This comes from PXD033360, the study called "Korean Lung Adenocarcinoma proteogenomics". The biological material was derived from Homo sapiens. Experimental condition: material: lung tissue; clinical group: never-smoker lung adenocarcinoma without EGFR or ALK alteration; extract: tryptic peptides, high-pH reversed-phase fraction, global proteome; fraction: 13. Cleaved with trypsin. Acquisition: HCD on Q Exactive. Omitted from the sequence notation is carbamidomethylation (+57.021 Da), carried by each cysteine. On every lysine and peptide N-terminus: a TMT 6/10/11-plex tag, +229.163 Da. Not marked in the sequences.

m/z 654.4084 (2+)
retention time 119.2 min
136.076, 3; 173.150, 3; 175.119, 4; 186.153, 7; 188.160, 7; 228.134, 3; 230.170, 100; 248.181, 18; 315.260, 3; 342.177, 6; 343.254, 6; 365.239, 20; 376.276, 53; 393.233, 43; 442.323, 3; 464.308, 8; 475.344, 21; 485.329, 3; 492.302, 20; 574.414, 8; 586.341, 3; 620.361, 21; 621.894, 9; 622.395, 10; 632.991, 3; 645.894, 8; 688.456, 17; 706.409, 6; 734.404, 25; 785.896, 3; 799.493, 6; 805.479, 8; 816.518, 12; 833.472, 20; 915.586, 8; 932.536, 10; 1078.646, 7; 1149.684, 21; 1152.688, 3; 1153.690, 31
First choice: YVQNVVK, probability 99%
Mods: only the fixed ones | Molecular formula: C55[13C]8H104N12[15N]2O15 | Error: +0.6 ppm | Intensity explained: 75% | Bond coverage: 6 of 6 | Organism: Homo sapiens | Cleavage: one end was not made by the enzyme | Stretches of unproven order: none
Peaks accounted for:
ion	m/z
immonium Y	136.076
internal VQ	228.134
intact tag	230.170
internal VQN	342.177
a1	365.239
y1	376.276
b1	393.233
a2	464.308
y2	475.344
b2	492.302
y3	574.414
b3	620.361
parent-NH3++	645.894
y4	688.456
a4	706.409
b4	734.404
y5-NH3	799.493
a5	805.479
y5	816.518
b5	833.472
y6	915.586
b6	932.536